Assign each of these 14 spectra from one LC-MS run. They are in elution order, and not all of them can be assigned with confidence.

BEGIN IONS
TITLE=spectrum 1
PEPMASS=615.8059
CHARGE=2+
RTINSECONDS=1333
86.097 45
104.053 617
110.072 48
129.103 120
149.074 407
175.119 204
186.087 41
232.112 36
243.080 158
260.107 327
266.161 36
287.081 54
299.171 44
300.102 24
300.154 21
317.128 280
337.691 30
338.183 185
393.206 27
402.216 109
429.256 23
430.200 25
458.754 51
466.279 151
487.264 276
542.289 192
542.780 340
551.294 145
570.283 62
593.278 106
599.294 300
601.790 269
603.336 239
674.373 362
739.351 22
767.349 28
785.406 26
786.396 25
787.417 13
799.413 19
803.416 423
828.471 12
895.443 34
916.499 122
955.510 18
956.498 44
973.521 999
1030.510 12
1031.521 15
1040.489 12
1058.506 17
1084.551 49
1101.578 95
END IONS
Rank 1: unassigned
Measured neutral mass: 1229.597 Da

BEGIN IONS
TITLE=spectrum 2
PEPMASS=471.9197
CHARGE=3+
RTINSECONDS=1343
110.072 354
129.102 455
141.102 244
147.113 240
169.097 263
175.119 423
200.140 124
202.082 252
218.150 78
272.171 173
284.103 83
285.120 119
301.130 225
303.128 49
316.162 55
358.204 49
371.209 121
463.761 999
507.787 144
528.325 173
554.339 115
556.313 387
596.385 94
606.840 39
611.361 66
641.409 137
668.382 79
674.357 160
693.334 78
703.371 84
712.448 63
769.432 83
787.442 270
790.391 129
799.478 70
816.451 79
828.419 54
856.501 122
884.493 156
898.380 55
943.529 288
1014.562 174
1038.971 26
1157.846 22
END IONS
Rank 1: NSTPASGSALQKPR (75%); alternatively another sequence or form (25%)
Measured neutral mass: 1412.737 Da
Peak annotations: 141.102: internal PA-CO | 169.097: internal PA | 175.119: y1 | 202.082: b2 | 272.171: y2 | 285.120: b3-H2O | 303.128: b3 | 463.761: y9-NH3++ | 507.787: y10++ | 528.325: y4 | 556.313: y11++ | 606.840: y12++ | 641.409: y5 | 712.448: y6 | 799.478: y7 | 856.501: y8 | 943.529: y9 | 1014.562: y10

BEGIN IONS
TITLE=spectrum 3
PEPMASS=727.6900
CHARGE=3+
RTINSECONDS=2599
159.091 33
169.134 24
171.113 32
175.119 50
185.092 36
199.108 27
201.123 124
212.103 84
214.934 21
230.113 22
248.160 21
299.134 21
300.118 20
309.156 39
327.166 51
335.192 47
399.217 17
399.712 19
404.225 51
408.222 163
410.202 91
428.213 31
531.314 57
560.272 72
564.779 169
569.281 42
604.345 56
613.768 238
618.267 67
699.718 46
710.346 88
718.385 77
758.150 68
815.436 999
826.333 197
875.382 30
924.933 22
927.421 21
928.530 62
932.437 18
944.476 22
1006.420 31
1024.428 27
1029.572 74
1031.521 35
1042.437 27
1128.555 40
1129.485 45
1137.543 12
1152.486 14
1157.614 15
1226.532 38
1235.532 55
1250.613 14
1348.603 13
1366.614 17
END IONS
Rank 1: KSTSSS(+79.97)PAPTQTLPNSITQR (65%); alternatively KSTSS(+79.97)SPAPTQTLPNSITQR (15%); alternatively KSTS(+79.97)SSPAPTQTLPNSITQR (10%)
Measured neutral mass: 2180.048 Da
Peak annotations (first sequence): 175.119: y1 | 199.108: b2-NH3 | 201.123: internal SI | 212.103: internal PN | 230.113: internal TQ | 299.134: internal PNS | 309.156: internal PTQ-H2O | 327.166: internal PTQ | 399.217: y7-H2O++ | 399.712: y7-NH3++ | 404.225: y3 | 408.222: y7++ | 428.213: internal PTQT | 560.272: b6-H3PO4 | 604.345: y5 | 618.267: b12-H2O++ | 718.385: y6 | 815.436: y7 | 826.333: b8 | 928.530: y8 | 1006.420: b10-H2O | 1024.428: b10 | 1029.572: y9 | 1152.486: b11 | 1157.614: y10 | 1235.532: b12-H2O | 1348.603: b13-H2O | 1366.614: b13

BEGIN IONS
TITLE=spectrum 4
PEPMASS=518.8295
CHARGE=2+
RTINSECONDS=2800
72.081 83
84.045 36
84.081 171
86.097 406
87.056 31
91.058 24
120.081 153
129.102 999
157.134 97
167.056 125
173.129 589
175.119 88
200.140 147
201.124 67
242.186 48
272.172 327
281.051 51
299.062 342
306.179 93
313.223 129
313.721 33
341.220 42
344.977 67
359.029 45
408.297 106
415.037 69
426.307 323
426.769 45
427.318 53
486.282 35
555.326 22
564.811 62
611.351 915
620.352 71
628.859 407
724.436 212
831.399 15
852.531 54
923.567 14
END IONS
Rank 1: LAKLPIEPR (99%)
Mods: none | Error: +0.4 ppm | Explained intensity: 49% | Bonds covered: 6 of 8 | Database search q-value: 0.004 | Measured neutral mass: 1035.644 Da | Peptide ends: one end was not made by the enzyme
Peak annotations: 84.045: Imm-E-H2O | 84.081: Imm-K-NH3 | 86.097: Imm-L/I | 157.134: a2 | 175.119: y1 | 200.140: internal AK | 242.186: internal KL | 272.172: y2 | 306.179: y5++ | 313.223: b3 | 408.297: b4-H2O | 426.307: b4 | 426.769: y7++ | 611.351: y5 | 724.436: y6 | 852.531: y7 | 923.567: y8

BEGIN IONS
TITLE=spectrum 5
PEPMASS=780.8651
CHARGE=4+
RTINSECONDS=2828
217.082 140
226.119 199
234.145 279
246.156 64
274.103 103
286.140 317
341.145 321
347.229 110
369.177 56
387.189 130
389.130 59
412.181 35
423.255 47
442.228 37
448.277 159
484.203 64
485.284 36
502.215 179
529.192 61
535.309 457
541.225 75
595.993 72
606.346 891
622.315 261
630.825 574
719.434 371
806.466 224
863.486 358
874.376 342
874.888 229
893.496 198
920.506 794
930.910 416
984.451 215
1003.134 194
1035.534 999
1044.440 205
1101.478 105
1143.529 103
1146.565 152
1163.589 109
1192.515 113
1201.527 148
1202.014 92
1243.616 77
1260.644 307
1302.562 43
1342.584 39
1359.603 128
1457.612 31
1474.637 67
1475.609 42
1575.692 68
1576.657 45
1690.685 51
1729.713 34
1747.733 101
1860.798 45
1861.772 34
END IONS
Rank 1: no peptide assigned
Measured neutral mass: 3119.431 Da

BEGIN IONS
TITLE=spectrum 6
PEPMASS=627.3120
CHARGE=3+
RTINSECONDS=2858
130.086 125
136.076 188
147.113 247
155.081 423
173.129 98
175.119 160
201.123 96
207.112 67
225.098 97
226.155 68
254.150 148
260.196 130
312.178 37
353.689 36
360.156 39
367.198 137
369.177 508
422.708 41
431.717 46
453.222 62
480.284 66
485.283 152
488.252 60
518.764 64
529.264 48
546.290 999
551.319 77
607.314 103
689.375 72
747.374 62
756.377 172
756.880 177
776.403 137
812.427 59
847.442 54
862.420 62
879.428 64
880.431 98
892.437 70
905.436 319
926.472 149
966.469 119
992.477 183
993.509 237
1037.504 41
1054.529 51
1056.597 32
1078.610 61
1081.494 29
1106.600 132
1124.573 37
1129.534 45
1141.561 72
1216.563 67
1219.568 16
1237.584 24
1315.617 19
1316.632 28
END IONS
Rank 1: PGVDPVVSHSPFDPHHR (99%)
Mods: none | Error: +0.9 ppm | Explained intensity: 54% | Bonds covered: 10 of 16 | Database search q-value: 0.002 | Measured neutral mass: 1878.914 Da | Peptide ends: one end was not made by the enzyme
Peak annotations: 155.081: b2 | 175.119: y1 | 225.098: internal SH | 226.155: a3 | 254.150: b3 | 312.178: y2 | 360.156: internal PFD | 369.177: b4 | 453.222: y7++ | 488.252: b10++ | 529.264: y4-NH3 | 546.290: y4 | 747.374: y13-H2O++ | 756.377: y13++ | 756.880: y13++ M+1 | 905.436: y7 | 992.477: y8 | 1054.529: b11-H2O | 1129.534: y9 | 1216.563: y10 | 1316.632: b13-H2O

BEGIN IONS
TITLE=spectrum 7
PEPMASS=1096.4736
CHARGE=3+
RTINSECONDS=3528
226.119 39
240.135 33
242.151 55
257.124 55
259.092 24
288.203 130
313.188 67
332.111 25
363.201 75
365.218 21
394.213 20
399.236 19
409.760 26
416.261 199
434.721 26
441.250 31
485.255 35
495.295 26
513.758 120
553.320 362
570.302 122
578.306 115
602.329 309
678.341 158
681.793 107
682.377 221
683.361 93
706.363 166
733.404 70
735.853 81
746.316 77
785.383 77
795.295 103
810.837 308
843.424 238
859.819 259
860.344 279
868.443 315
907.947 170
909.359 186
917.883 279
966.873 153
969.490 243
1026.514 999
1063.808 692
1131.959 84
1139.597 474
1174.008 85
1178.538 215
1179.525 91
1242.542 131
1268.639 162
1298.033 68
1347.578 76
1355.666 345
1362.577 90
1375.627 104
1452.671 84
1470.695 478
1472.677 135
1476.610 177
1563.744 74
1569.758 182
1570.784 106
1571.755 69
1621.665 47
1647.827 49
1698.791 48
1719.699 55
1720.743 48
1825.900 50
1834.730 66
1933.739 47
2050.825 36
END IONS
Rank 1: ALQQHQHGYDS(+79.97)DEEVDSELGTWEHQLR (98%)
Mods: phosphorylation on S11 | Error: +1.1 ppm | Explained intensity: 75% | Bonds covered: 18 of 26 | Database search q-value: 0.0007 | Measured neutral mass: 3286.399 Da
Peak annotations: 242.151: internal LQ | 257.124: internal QQ | 259.092: internal EE | 288.203: y2 | 313.188: b3 | 332.111: internal DSE | 399.236: y3-NH3 | 416.261: y3 | 434.721: y6++ | 441.250: b4 | 485.255: y7++ | 513.758: y8++ | 553.320: y4 | 570.302: y9++ | 578.306: b5 | 678.341: y11++ | 681.793: b12-H3PO4++ | 706.363: b6 | 735.853: y12++ | 746.316: b13-H3PO4++ | 785.383: y13++ | 795.295: b13++ | 810.837: b14-H3PO4++ | 843.424: b7 | 859.819: b14++ | 868.443: y6 | 909.359: b15++ | 917.883: b16-H3PO4++ | 966.873: b16++ | 969.490: y7 | 1026.514: y8 | 1063.808: parent-H3PO4+++ | 1139.597: y9 | 1174.008: y20-H3PO4++ | 1178.538: b10 | 1242.542: y21-H3PO4++ | 1268.639: y10 | 1355.666: y11 | 1362.577: b12-H3PO4 | 1452.671: y12-H2O | 1470.695: y12 | 1569.758: y13 | 1698.791: y14 | 2050.825: b18-H3PO4

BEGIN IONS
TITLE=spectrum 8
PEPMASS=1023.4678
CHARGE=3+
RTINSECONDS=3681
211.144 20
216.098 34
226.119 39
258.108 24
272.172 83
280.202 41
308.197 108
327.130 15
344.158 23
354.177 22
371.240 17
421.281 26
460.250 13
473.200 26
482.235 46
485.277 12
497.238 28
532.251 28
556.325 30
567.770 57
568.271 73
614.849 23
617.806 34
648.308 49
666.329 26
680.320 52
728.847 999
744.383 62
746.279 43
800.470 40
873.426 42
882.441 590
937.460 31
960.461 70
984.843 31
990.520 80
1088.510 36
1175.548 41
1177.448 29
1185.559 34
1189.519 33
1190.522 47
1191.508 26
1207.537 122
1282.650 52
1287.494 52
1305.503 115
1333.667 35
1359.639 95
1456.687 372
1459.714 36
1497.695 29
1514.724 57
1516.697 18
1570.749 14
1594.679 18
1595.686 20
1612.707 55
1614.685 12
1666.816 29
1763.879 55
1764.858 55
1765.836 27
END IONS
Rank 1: SQQES(+79.97)PSPQQQPPLPPSSQSEGMGQVPR (70%); alternatively SQQESPS(+79.97)PQQQPPLPPSSQSEGMGQVPR (25%)
Measured neutral mass: 3067.382 Da
Peak annotations (first sequence): 211.144: internal PL | 216.098: b2 | 226.119: internal PQ | 258.108: internal QE | 272.172: y2 | 308.197: internal PPL | 327.130: b3-NH3 | 344.158: b3 | 354.177: internal PQQ | 371.240: y3 | 473.200: b4 | 482.235: internal PQQQ | 497.238: internal PPSSQ | 556.325: y5 | 680.320: y13++ | 728.847: y14++ | 744.383: y7 | 873.426: y8 | 882.441: y17++ | 937.460: y18-H2O++ | 960.461: y9 | 1088.510: y10 | 1175.548: y11 | 1177.448: b10 | 1207.537: b11-H3PO4 | 1287.494: b11-H2O | 1305.503: b11 | 1359.639: y13 | 1456.687: y14 | 1514.724: b14-H3PO4 | 1594.679: b14-H2O | 1595.686: b14-NH3 | 1612.707: b14 | 1666.816: y16 | 1763.879: y17

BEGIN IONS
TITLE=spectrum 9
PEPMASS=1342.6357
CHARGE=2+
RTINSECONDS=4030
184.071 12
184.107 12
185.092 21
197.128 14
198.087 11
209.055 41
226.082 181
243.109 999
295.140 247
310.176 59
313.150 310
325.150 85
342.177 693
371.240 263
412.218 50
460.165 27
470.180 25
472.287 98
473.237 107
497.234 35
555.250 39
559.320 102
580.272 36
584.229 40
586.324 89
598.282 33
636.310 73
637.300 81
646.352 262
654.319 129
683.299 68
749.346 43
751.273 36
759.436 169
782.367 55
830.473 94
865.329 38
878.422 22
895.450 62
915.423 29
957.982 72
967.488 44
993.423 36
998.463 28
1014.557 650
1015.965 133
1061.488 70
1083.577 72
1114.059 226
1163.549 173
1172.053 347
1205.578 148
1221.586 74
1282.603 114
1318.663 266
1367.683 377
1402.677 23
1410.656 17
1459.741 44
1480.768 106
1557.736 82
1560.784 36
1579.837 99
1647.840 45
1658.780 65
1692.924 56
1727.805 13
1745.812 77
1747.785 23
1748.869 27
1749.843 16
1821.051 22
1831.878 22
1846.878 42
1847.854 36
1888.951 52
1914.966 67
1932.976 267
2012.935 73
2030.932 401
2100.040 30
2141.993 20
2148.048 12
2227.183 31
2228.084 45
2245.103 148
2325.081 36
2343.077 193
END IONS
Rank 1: NQVPSQPSTSTFQTS(+79.97)PSALSSTPVR (98%)
Mods: phosphorylation on S15 | Error: +2.9 ppm | Explained intensity: 70% | Bonds covered: 15 of 24 | Measured neutral mass: 2683.257 Da
Peak annotations: 185.092: internal PS | 197.128: internal VP | 226.082: b2-NH3 | 243.109: b2 | 295.140: internal PSQ-H2O | 313.150: internal PSQ | 325.150: b3-NH3 | 342.177: b3 | 371.240: y3 | 412.218: internal QVPS | 472.287: y4 | 497.234: internal PSQPS | 559.320: y5 | 598.282: internal PSQPST | 636.310: b6-H2O | 637.300: b6-NH3 | 646.352: y6 | 654.319: b6 | 759.436: y7 | 830.473: y8 | 915.423: y17-NH3++ | 1014.557: y10 | 1083.577: y11-H3PO4 | 1163.549: y11-H2O | 1172.053: y22++ | 1221.586: y23++ | 1282.603: y12 | 1410.656: y13 | 1557.736: y14 | 1647.840: y16-H3PO4 | 1658.780: y15 | 1727.805: y16-H2O | 1745.812: y16 | 1748.869: y17-H3PO4 | 1932.976: y19-H3PO4 | 2012.935: y19-H2O | 2030.932: y19 | 2141.993: y20-NH3 | 2148.048: y21-H3PO4 | 2245.103: y22-H3PO4 | 2325.081: y22-H2O | 2343.077: y22

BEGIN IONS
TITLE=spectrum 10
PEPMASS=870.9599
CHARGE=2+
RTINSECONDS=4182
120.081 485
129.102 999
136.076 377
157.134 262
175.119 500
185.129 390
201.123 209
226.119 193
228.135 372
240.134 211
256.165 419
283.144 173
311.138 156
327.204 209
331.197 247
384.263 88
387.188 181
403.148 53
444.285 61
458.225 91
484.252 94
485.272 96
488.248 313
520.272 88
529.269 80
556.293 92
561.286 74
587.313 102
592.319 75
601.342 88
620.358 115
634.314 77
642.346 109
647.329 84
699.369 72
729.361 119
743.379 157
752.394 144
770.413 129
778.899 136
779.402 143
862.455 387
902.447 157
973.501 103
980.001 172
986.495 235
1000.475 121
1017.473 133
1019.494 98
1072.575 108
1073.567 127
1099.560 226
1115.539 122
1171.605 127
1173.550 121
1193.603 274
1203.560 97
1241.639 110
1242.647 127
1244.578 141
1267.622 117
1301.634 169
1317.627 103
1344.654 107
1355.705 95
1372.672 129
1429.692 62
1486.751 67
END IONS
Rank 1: LAALASDISEDRLQE(-18.01)K (75%); alternatively another sequence or form (25%)
Measured neutral mass: 1739.905 Da
Peak annotations: 129.102: y1-H2O | 157.134: a2 | 185.129: b2 | 240.134: y2-H2O | 256.165: b3 | 327.204: internal AALA | 387.188: internal LASD | 642.346: b7 | 743.379: y13++ | 770.413: y6 | 778.899: y14++ | 779.402: y14++ M+1 | 862.455: parent-NH3++ | 986.495: y8 | 1301.634: y11 | 1355.705: b13 | 1372.672: y12

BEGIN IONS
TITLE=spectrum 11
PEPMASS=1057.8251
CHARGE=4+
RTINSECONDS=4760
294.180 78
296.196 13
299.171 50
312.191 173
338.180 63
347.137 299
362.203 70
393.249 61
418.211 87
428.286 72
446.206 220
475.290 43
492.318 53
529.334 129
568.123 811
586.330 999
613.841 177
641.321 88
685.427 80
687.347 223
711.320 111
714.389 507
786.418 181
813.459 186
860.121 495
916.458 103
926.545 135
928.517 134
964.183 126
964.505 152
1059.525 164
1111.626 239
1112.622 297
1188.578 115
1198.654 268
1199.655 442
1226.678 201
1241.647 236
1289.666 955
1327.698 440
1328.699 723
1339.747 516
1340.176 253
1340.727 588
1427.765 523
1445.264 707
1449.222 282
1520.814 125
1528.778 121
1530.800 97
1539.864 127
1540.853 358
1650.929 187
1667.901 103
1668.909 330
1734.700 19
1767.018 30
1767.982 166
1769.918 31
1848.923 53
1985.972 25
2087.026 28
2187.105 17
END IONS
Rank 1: ILTVTPSSQ(+0.98)LQGLPLTPPVVVTHGVQIVHSSGELFQEYR (30%); alternatively ILTVTPSSQLQ(+0.98)GLPLTPPVVVTHGVQIVHSSGELFQEYR (20%); alternatively another sequence or form (50%)
Measured neutral mass: 4227.271 Da
Peak annotations (first sequence): 294.180: internal PPV | 296.196: internal PVV | 299.171: internal LQG | 312.191: internal PLT | 338.180: y2 | 393.249: internal PPVV | 492.318: internal PPVVV | 860.121: y23+++ | 916.458: y16-NH3++ | 928.517: b9 | 1226.678: b12 | 1289.666: y23++ | 1339.747: b13 | 1340.176: y24++ | 1445.264: y26++ | 1650.929: b16 | 1848.923: y16 | 1985.972: y17 | 2087.026: y18

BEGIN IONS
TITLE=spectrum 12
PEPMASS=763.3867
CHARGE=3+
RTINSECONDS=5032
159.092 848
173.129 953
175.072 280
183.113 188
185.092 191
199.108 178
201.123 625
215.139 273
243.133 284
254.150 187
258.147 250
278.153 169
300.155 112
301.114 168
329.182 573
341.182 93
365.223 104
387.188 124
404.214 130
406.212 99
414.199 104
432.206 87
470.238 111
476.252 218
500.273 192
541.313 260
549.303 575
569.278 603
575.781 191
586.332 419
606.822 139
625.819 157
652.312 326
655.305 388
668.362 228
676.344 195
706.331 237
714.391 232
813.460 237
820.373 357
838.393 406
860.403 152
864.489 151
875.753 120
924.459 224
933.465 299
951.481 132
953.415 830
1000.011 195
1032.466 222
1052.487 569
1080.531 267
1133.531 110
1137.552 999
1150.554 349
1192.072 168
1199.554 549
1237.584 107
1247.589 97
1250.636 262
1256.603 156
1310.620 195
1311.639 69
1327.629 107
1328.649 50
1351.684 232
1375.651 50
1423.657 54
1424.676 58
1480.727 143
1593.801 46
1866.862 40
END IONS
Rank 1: VTALDPAPVWSPEGYMALQNK isolated at M+1 (90%)
Mods: none | Explained intensity: 25% | Bonds covered: 7 of 20 | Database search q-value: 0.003 | Measured neutral mass: 2287.138 Da (M+1 peak)
Peak annotations: 159.092: Imm-W | 173.129: a2 | 183.113: b2-H2O | 201.123: b2 | 254.150: b3-H2O | 300.155: internal ALD | 470.238: internal PVWS | 500.273: b5 | 575.781: y10++ | 668.362: b7 | 864.489: b9 | 924.459: y8 | 1133.531: y10-NH3 | 1150.554: y10 | 1237.584: y11 | 1423.657: y12

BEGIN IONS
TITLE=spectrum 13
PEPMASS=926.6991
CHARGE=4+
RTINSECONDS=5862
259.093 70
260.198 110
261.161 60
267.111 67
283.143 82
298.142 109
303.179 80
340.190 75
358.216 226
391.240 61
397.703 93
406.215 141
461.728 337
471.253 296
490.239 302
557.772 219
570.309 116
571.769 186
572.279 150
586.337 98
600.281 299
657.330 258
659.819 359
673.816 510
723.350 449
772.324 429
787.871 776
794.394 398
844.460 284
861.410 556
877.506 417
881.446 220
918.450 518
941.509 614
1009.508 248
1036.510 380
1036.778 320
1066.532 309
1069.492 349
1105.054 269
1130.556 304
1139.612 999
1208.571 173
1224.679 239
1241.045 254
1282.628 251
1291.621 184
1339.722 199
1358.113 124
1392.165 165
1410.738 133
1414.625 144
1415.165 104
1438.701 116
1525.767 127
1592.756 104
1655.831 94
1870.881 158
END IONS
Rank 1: HETEQFPAEPLELAKDYVCSQFPTPEAVLEGAR isolated at M+2 (85%); alternatively another sequence or form (15%)
Mods: none | Explained intensity: 32% | Bonds covered: 9 of 32 | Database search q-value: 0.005 | Measured neutral mass: 3702.767 Da (M+2 peak)
Peak annotations: 267.111: b2 | 298.142: internal PAE | 303.179: y3 | 340.190: internal EPL | 471.253: y9++ | 570.309: y11++ | 772.324: b6 | 787.871: b14-H2O++ | 844.460: y8 | 918.450: b16++ | 941.509: y9 | 1139.612: y11 | 1208.571: b21++ | 1592.756: b14

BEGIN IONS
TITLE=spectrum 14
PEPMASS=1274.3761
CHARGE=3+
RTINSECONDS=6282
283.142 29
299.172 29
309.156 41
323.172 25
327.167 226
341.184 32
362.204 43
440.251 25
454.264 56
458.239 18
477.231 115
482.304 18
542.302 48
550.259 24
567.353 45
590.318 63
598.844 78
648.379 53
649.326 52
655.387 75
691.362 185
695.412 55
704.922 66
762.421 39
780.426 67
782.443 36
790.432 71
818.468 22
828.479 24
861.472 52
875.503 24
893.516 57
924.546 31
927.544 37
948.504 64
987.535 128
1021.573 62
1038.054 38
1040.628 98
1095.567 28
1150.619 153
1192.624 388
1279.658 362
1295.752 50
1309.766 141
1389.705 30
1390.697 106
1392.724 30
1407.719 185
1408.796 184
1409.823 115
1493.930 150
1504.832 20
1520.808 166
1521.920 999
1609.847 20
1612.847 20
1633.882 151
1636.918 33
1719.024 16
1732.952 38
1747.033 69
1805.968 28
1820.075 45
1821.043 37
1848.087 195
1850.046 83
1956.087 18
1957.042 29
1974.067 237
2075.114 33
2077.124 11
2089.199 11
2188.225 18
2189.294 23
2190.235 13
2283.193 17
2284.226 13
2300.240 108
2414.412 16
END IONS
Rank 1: VLPNFVSR(+14.02)LPSALLPQTPGSVLLQSPFSAVTLDQSK (80%); alternatively another sequence or form (20%)
Measured neutral mass: 3820.106 Da
Peak annotations: 309.156: internal PQT-H2O | 327.167: internal PQT | 341.184: internal PGSV | 362.204: y3 | 440.251: internal LPQT | 454.264: internal PGSVL | 458.239: internal PNFV | 477.231: y4 | 567.353: internal PGSVLL | 590.318: y5 | 648.379: b12++ | 691.362: y6 | 704.922: b13++ | 790.432: y7 | 861.472: y8 | 924.546: b17++ | 927.544: b8 | 948.504: y9 | 987.535: y19++ | 1038.054: y20++ | 1040.628: b9 | 1095.567: y10 | 1150.619: y22++ | 1192.624: y11 | 1279.658: y12 | 1295.752: b12 | 1389.705: y13-H2O | 1390.697: y13-NH3 | 1407.719: y13 | 1493.930: a14 | 1520.808: y14 | 1521.920: b14 | 1633.882: y15 | 1732.952: y16 | 1747.033: b16 | 1820.075: a17 | 1848.087: b17 | 1957.042: y19-NH3 | 1974.067: y19 | 2075.114: y20 | 2089.199: b20 | 2283.193: y22-NH3 | 2300.240: y22 | 2414.412: b23

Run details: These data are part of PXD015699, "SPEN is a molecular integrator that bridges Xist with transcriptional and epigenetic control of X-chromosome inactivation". The specimen is from Mus musculus. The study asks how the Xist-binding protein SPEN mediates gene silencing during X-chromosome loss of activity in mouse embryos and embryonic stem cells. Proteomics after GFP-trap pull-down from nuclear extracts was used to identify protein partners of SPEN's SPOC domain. The digestion used trypsin. Measured on Q Exactive HF-X (HCD).